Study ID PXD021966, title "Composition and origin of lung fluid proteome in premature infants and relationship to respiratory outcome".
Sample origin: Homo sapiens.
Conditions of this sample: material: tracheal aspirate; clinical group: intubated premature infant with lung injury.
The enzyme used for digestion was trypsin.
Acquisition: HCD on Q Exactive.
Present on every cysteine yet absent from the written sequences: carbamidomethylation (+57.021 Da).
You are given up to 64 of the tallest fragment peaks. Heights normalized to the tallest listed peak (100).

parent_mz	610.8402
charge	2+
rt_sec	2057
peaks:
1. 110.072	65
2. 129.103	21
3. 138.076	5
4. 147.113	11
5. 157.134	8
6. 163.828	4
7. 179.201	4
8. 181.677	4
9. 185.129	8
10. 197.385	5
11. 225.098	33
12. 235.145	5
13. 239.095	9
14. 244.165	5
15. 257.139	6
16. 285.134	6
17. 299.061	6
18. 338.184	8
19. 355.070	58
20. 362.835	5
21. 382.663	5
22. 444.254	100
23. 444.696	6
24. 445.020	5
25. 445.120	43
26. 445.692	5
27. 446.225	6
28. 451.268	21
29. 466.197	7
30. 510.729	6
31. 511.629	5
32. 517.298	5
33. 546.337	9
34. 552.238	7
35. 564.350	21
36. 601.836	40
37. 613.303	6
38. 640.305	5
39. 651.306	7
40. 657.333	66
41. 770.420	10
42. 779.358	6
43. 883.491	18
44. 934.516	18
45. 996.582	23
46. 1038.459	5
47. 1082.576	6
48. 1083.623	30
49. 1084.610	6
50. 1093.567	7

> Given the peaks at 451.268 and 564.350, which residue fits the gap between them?
Observed difference: 113.082. Matching residue: leucine or isoleucine (L/I). Residue mass: 113.084.

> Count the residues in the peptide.
Length: 11 residues.

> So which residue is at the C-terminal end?
That is lysine (K).

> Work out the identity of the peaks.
{"657.333": "y(6)", "110.072": "imm(H)", "601.836": "precursor-H2O²⁺", "225.098": "b(2)", "1083.623": "y(10)", "996.582": "y(9)", "564.350": "b(5)", "129.103": "y(1)-H2O", "451.268": "b(4)", "883.491": "y(8)", "147.113": "y(1)", "770.420": "y(7)", "546.337": "b(5)-H2O", "338.184": "b(3)", "640.305": "y(6)-NH3"}

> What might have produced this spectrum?
  HSILLPNQNGK	0.99

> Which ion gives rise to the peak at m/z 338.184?
The peak at m/z 338.184 is assigned to b(3), which represents the first 3 residues (HSI), charge 1+.